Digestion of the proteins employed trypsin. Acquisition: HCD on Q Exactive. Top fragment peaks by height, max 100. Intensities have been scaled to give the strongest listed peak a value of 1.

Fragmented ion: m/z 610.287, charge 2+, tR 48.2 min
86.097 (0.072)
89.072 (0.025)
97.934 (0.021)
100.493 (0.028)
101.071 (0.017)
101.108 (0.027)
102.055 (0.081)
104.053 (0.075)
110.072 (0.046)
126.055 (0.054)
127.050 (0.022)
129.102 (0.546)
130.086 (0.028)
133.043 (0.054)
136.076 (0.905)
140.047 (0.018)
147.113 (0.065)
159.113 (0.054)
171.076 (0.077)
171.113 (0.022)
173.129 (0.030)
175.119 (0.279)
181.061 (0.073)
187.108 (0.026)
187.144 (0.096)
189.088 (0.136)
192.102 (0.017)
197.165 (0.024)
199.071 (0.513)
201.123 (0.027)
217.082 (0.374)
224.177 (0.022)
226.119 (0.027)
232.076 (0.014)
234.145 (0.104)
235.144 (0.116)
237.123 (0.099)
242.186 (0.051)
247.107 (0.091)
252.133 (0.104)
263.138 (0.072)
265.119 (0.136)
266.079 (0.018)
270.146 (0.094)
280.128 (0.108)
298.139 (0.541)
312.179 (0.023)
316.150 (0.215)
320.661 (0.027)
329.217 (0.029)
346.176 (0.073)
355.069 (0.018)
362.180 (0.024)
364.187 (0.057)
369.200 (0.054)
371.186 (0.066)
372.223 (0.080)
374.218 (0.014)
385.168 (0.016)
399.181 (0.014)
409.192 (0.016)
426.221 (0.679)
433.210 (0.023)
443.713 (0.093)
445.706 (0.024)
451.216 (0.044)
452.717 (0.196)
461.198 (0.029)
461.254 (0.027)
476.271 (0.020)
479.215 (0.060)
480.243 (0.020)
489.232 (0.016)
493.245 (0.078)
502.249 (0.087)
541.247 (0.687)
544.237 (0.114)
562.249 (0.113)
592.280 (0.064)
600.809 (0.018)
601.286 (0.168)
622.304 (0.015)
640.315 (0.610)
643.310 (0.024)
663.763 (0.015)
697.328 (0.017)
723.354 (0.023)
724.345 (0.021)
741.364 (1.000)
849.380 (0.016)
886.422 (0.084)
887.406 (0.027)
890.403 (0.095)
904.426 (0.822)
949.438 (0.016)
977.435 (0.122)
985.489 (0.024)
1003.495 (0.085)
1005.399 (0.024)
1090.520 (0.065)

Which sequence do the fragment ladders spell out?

Since the precursor at m/z 610.287 has charge 2+, its neutral mass is 1218.559 Da.

Stepping through the y ions from the C-terminus, beginning from water plus a proton (19.018):
y1 175.119: +156.101 = R
y2 312.179: +137.060 = H
y3 369.200: +57.021 = G
y4 426.221: +57.021 = G
y5 541.247: +115.026 = D
y6 640.315: +99.068 = V
y7 741.364: +101.049 = T
y8 904.426: +163.062 = Y
y9 1003.495: +99.069 = V
y10 1090.520: +87.025 = S
Beyond the last y ion, up to the whole peptide (MH+): 129.05 = E

b fragments, read from the N-terminus, starting with one proton (1.007):
b2 217.082: +216.075 = a gap (could be D + T, or E + S, in either order)
b3 316.150: +99.068 = V
b4 479.215: +163.065 = Y

We match the spectrum to ESVYTVDGGHR, calculated mass 1218.563 Da.

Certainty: almost certain, 99%
Assignments: 175.119 y1 +R; 312.179 y2 +H; 369.200 y3 +G; 426.221 y4 +G; 541.247 y5 +D; 640.315 y6 +V; 320.661 y6^2; 741.364 y7 +T; 371.186 y7^2; 904.426 y8 +Y; 452.717 y8^2; 1003.495 y9 +V; 502.249 y9^2; 1090.520 y10 +S; 217.082 b2 +ES; 316.150 b3 +V; 479.215 b4 +Y; 409.192 y4-17; 622.304 y6-18; 723.354 y7-18; 724.345 y7-17; 362.180 y7-18^2; 886.422 y8-18; 887.406 y8-17; 443.713 y8-18^2; 985.489 y9-18; 493.245 y9-18^2; 199.071 b2-18; 298.139 b3-18; 461.198 b4-18; 562.249 b5-18; 102.055 a1; 189.088 a2; 451.216 a4; 601.286 parent-18^2; 159.113 internal SV-28; 173.129 internal TV-28; 187.108 internal SV; 201.123 internal TV; 235.144 internal VY-28; 237.123 internal YT-28; 247.107 internal YT-18; 263.138 internal VY; 265.119 internal YT; 346.176 internal VYT-18; 364.187 internal VYT; 110.072 Imm-H; 136.076 Imm-Y